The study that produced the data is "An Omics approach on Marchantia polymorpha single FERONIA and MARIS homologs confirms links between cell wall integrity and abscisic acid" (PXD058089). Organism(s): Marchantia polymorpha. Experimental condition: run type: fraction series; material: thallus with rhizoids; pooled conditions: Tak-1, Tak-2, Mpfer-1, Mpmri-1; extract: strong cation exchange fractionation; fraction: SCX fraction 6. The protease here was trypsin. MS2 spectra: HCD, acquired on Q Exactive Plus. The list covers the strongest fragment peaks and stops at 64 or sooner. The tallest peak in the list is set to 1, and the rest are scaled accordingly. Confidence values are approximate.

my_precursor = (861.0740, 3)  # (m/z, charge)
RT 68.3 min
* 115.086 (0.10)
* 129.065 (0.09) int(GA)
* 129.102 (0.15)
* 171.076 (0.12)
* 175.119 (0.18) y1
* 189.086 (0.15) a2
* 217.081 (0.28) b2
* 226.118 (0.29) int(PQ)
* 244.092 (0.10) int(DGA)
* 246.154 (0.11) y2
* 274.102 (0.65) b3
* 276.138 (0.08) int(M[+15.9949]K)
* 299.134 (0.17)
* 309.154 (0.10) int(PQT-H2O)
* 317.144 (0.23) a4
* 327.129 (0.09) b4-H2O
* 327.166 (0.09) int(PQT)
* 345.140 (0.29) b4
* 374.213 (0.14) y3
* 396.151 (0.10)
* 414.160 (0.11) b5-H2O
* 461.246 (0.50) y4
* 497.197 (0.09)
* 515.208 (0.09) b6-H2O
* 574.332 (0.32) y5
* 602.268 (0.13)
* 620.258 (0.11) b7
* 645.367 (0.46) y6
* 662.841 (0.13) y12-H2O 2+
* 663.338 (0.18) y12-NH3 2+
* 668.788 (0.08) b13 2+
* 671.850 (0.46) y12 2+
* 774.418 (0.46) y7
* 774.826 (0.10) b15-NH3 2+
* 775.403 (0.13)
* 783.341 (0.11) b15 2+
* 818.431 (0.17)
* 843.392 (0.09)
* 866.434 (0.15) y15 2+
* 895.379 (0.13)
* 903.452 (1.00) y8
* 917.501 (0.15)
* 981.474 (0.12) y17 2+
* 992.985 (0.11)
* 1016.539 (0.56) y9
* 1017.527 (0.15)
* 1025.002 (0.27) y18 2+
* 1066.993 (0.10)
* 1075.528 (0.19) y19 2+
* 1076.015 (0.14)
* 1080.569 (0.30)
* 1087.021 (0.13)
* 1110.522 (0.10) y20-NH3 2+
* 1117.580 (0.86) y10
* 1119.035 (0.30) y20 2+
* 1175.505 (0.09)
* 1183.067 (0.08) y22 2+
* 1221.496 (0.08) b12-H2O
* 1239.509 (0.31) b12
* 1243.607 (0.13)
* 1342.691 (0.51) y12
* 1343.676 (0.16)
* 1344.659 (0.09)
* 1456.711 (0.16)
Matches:
1) TDGASTSTEM[+15.9949]KNPQTIEEAISQAR (0.99)
Modifications: oxidation on M10; Chemical formula: C103H173N31O44S; From protein: SAP domain-containing protein (Mp_7g12330, A0AAF6BYR2); Species: Marchantia polymorpha; Neutral mass: 2580.200 Da